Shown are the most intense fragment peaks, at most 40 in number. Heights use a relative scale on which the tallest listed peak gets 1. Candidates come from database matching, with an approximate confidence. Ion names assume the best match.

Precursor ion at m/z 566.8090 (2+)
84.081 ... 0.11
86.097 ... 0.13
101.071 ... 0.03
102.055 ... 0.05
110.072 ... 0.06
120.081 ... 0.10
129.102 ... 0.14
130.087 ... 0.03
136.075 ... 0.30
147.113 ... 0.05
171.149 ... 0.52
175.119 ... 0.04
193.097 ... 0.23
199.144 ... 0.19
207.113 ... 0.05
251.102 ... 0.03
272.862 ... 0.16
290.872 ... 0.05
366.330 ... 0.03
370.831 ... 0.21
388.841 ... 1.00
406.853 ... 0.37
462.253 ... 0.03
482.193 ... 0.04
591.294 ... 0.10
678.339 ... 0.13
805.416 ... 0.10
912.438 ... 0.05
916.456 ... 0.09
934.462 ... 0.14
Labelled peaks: y1 = 147.113; y4 = 462.253; y5 = 591.294; y7 = 805.416; y8 = 934.462; b2 = 199.144; y1-H2O = 129.102; y1-NH3 = 130.087; y8-H2O = 916.456; a2 = 171.149; imm K-NH3 = 84.081; imm L/I = 86.097; imm E = 102.055
Potential peptides:
1) VVETIEDTVK (0.99)
PTMs: none
Chemical formula: C49H85N11O19
Calculated mass: 1131.6023 Da
Order taken from the database: T4-I5, D7-V9

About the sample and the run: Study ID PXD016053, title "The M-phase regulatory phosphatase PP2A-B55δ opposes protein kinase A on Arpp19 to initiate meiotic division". organism=Xenopus laevis. The study asks which phosphatase dephosphorylates Arpp19 at serine 109 to release Xenopus oocytes from prophase arrest in response to progesterone, and identifies PP2A-B55δ. Proteomic analysis by LC-MS/MS was used in support of this work. Digestion protease: trypsin. Mass spectrometer: Q Exactive Plus.